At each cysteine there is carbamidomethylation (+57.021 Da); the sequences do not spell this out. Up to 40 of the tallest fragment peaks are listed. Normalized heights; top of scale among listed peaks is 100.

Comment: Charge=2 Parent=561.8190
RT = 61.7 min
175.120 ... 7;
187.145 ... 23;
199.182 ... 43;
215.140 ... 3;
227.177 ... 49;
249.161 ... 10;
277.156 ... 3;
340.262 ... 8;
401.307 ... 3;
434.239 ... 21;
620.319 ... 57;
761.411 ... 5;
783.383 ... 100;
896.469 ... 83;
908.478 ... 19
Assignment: LLIYWASTR
Chance of being right: 0.99
Mods: none; Elemental formula: C54H83N13O13; Calculated mass: 1121.6233 Da; Error: +0.1 ppm; Bond coverage: 5 of 8; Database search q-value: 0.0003; Measured neutral mass: 1121.623 Da; Order not fixed by the main ion series: A6-T8
Labelled peaks: 175.120 is y1+ | 434.239 is y4+ | 620.319 is y5+ | 783.383 is y6+ | 896.469 is y7+ | 227.177 is b2+ | 340.262 is b3+ | 199.182 is a2+ | 249.161 is int. IY-CO | 277.156 is int. IY

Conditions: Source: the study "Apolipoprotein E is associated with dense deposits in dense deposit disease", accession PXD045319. The sample was taken from Homo sapiens. Experimental condition: material: laser-microdissected glomeruli (FFPE kidney biopsy); clinical group: C3 glomerulonephritis. Enzyme used for proteolysis: trypsin.